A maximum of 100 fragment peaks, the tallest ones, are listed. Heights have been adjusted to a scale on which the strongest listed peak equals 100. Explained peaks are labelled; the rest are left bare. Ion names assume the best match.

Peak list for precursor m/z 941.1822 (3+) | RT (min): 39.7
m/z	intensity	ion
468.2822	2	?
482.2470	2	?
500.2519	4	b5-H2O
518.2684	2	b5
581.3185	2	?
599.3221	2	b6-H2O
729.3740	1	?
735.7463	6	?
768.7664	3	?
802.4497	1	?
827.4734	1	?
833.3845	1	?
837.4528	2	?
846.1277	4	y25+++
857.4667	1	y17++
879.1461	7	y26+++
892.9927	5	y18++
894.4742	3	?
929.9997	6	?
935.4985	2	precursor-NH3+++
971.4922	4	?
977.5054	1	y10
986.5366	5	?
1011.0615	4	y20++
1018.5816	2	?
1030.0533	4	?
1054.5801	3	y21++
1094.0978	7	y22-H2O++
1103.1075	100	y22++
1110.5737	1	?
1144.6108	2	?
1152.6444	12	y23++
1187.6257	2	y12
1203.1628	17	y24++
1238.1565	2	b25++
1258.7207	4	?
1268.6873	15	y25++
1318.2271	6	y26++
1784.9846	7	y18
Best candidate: SVVMTVPSHVASGLLRPLSESAANALSK (90%)
PTMs: none | Formula: C122H209N35O39S | Theoretical neutral mass: 2820.5168 Da | Cleavages seen: 12 of 27 | Order taken from the database: S1-V2, H9-V10, S12-R16, P17-L18, S19-A25, L26-K28

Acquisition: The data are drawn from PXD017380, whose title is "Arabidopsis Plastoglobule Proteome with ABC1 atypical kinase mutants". Species of origin: Arabidopsis thaliana. Protein cleavage by trypsin. Mass spectrometer: Q Exactive.